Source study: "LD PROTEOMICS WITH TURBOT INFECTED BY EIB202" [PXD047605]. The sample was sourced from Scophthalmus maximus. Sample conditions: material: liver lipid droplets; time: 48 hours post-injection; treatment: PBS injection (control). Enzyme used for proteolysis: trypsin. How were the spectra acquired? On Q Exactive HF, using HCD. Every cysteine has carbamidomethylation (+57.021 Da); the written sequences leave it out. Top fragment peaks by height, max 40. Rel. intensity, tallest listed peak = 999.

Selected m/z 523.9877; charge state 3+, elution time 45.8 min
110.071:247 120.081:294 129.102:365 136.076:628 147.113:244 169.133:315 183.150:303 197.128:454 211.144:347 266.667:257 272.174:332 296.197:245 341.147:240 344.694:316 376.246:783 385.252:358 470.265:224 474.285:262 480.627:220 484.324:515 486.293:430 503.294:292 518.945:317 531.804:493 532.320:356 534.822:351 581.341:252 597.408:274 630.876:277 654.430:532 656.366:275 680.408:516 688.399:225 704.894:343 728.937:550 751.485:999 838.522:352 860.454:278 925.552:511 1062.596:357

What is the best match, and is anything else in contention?
LPVVVHSSPGLVLPR
Est. probability: 0.99

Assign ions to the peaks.
751.49 is y7; 376.25 is y7(2+); 728.94 is y14(2+); 654.43 is y6; 680.41 is y13(2+); 484.32 is y4; 925.55 is y9; 531.80 is y10(2+); 197.13 is internal-PV; 486.29 is y14(3+); 385.25 is y3; 1062.60 is y10; 838.52 is y8; 534.82 is b11-H2O(2+); 211.14 is b2; 272.17 is y2; 169.13 is internal-PV-CO; 183.15 is a2; 630.88 is y12(2+); 597.41 is y5; 581.34 is y11(2+); 110.07 is immonium H; 296.20 is internal-PVV